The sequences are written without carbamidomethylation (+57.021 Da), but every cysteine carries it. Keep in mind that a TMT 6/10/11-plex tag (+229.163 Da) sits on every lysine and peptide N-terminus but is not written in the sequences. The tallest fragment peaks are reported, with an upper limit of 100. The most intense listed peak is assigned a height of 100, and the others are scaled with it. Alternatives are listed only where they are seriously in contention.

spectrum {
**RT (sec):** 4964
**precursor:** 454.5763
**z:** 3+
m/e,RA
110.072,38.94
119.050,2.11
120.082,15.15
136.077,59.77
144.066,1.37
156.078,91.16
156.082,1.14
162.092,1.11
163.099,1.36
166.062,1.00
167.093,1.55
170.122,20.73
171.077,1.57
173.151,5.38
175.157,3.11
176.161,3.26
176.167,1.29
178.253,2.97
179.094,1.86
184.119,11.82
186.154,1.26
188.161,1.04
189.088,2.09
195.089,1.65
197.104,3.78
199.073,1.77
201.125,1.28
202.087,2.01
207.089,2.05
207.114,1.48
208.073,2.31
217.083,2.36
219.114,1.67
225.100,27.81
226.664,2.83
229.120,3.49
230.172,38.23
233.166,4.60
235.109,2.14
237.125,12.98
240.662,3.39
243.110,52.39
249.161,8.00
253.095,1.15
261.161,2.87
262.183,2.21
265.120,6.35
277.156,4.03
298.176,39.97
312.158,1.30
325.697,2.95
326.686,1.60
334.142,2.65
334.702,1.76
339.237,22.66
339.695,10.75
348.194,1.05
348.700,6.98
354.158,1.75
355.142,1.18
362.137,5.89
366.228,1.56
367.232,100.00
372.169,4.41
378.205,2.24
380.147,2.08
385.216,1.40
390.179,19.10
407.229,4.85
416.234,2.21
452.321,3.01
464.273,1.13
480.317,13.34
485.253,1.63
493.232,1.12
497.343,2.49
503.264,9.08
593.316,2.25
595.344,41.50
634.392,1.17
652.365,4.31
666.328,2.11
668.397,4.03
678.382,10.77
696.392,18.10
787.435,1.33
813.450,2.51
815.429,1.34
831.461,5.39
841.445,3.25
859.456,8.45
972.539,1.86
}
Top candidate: HLDTYLFSH (confidence 0.99)
PTMs: only the fixed ones; Elemental formula: C61[13C]4H93N14[15N]O17; Explained intensity: 87%; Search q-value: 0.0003; From protein: pPIWI-RE three-gene island domain-containing protein (Dhaf_0646, B8FVS5); Observed mass: 1360.707 Da; Stretches of unproven order: none
Labelled peaks: b(1)+ (367.232), y(1)+ (156.078), imm(Y) (136.077), y(2)+ (243.110), b(3)+ (595.344), b(3)++ (298.176), imm(H) (110.072), tag ion (230.172), y(2)-H2O+ (225.100), a(1)+ (339.237), y(3)+ (390.179), b(4)+ (696.392), imm(F) (120.082), b(2)+ (480.317), int TY-CO (237.125), b(1)++ (184.119), b(4)-H2O+ (678.382), b(4)-H2O++ (339.695), y(4)+ (503.264), b(5)+ (859.456), int YL-CO (249.161), b(4)++ (348.700), int TY (265.120), int DTY-H2O (362.137), a(5)+ (831.461), int LF-CO (233.166), y(3)-H2O+ (372.169), int YL (277.156), a(4)+ (668.397), int LD (229.120), b(2)++ (240.662), b(5)-H2O+ (841.445), a(2)+ (452.321), int LF (261.161), int DT (217.083), int TYL (378.205), int FS (235.109), y(5)+ (666.328), int DT-CO (189.088), int DTY (380.147), b(6)+ (972.539), int DT-H2O (199.073), y(4)-H2O+ (485.253), int FS-CO (207.114), int LD-CO (201.125), int LDTY (493.232), int LFS (348.194)

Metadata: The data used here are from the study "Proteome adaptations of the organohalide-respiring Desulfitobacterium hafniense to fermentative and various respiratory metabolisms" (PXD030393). Source organism: Desulfitobacterium hafniense DCB-2. Recorded for this sample: strain: DCB-2; material: cells; extract: OFF-Gel peptide fraction; fraction: 08. enzyme=trypsin. Mass spectrometer Orbitrap Fusion Lumos, fragmentation HCD.